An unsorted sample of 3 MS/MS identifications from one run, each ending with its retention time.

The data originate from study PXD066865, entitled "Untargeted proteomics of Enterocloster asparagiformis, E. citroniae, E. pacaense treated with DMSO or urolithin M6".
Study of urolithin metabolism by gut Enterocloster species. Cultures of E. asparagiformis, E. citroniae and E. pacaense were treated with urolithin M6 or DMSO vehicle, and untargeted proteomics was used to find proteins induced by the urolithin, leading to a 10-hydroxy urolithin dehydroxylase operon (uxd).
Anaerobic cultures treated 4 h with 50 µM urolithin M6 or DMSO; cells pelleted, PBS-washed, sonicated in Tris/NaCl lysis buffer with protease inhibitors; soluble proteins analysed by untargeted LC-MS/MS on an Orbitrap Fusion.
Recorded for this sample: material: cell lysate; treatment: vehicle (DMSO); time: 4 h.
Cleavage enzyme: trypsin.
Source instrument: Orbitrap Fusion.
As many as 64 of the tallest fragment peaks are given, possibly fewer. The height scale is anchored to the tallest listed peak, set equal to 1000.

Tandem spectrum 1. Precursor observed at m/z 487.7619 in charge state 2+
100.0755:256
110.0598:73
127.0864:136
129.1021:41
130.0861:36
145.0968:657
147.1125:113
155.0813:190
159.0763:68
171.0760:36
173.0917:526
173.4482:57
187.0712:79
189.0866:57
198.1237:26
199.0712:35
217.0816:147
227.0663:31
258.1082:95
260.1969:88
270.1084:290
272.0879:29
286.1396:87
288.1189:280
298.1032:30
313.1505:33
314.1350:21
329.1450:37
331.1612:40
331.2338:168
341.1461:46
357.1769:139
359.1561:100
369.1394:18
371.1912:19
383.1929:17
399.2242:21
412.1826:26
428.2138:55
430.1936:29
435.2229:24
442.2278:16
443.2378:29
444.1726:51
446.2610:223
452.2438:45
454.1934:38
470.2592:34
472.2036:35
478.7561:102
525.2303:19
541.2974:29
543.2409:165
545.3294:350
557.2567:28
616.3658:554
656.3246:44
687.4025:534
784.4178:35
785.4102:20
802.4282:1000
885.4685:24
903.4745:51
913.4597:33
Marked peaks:
129.1021  y1-H2O
130.0861  y1-NH3
145.0968  a2
147.1125  y1
155.0813  b2-H2O
159.0763  internal DA-CO
173.0917  b2
187.0712  internal DA
189.0866  internal TD-CO
199.0712  internal TD-H2O
217.0816  internal TD
258.1082  internal DAA
260.1969  y2
270.1084  b3-H2O
286.1396  internal AVD
288.1189  b3
331.1612  a4
331.2338  y3
341.1461  b4-H2O
357.1769  internal DAAV
359.1561  b4
399.2242  internal VDAI
412.1826  b5-H2O
430.1936  b5
443.2378  y9-H2O(2+)
446.2610  y4
452.2438  y9(2+)
478.7561  prec-H2O(2+)
545.3294  y5
616.3658  y6
687.4025  y7
784.4178  y8-H2O
785.4102  y8-NH3
802.4282  y8
885.4685  y9-H2O
903.4745  y9
Candidate peptides:
- ATDAAVDAIK | secure
RT (min): 51.6

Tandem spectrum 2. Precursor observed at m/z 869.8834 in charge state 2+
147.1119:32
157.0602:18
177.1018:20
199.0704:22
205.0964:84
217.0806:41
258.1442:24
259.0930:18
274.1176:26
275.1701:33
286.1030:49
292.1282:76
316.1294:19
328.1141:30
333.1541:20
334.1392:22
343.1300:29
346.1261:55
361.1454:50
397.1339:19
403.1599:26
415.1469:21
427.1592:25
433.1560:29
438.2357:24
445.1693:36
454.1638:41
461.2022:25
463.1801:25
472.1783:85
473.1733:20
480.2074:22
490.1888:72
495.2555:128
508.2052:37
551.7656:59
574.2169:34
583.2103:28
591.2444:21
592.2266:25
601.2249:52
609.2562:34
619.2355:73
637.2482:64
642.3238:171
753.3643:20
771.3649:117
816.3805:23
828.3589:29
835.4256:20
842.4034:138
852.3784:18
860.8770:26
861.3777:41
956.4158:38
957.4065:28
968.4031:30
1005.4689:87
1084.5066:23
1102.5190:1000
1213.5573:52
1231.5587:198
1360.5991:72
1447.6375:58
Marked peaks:
147.1119  y1
177.1018  a2
199.0704  internal SE-H2O
205.0964  b2
217.0806  internal SE
258.1442  y2-NH3
259.0930  internal EE
274.1176  b3-H2O
275.1701  y2
292.1282  b3
316.1294  internal EFG-H2O
328.1141  internal SEE-H2O
334.1392  internal EFG
346.1261  internal SEE
361.1454  b4-H2O
433.1560  internal SSEE
438.2357  y3
461.2022  internal EPYA
480.2074  a5
490.1888  b5-H2O
495.2555  y4
508.2052  b5
551.7656  y9(2+)
619.2355  b6-H2O
637.2482  b6
642.3238  y5
753.3643  y6-H2O
771.3649  y6
842.4034  y7
860.8770  prec-H2O(2+)
861.3777  prec-NH3(2+)
968.4031  b9
1005.4689  y8
1084.5066  y9-H2O
1102.5190  y9
1213.5573  y10-H2O
1231.5587  y10
1360.5991  y11
1447.6375  y12
Candidate peptides:
- FGSSEEPYAEFGYQK | secure
RT (min): 93.0

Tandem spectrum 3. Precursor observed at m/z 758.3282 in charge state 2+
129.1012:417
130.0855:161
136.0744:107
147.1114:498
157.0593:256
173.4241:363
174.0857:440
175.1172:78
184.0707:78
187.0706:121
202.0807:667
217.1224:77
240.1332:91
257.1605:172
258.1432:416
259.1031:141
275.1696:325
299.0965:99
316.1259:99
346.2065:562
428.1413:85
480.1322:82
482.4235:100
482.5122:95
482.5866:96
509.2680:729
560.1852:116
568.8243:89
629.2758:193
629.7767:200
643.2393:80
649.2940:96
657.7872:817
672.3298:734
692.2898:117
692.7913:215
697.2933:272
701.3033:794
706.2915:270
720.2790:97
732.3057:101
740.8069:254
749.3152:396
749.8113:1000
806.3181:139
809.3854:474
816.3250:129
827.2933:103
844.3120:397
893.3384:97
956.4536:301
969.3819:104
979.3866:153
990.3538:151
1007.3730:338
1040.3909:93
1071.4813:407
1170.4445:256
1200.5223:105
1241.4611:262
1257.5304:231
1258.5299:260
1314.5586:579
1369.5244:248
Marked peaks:
129.1012  y1-H2O
130.0855  y1-NH3
136.0744  Y immonium
147.1114  y1
174.0857  a2
184.0707  b2-H2O
187.0706  internal GE
202.0807  b2
257.1605  y2-H2O
258.1432  y2-NH3
259.1031  b3
275.1696  y2
299.0965  b4-NH3
316.1259  b4
346.2065  y3
428.1413  b5-NH3
509.2680  y4
560.1852  b6
629.2758  y10(2+)
629.7767  y10(2+) M+1
657.7872  y11(2+)
672.3298  y5
692.2898  y12-H2O(2+)
692.7913  y12-NH3(2+)
701.3033  y12(2+)
749.3152  prec-H2O(2+)
749.8113  prec-NH3(2+)
809.3854  y6
816.3250  a8
827.2933  b8-NH3
844.3120  b8
956.4536  y7
979.3866  a9
990.3538  b9-NH3
1007.3730  b9
1071.4813  y8
1170.4445  b10
1200.5223  y9
1241.4611  b11
1257.5304  y10
1258.5299  y10 M+1
1314.5586  y11
1369.5244  b12
Candidate peptides:
- NSGGEDFHYYAQK | secure
RT (min): 54.9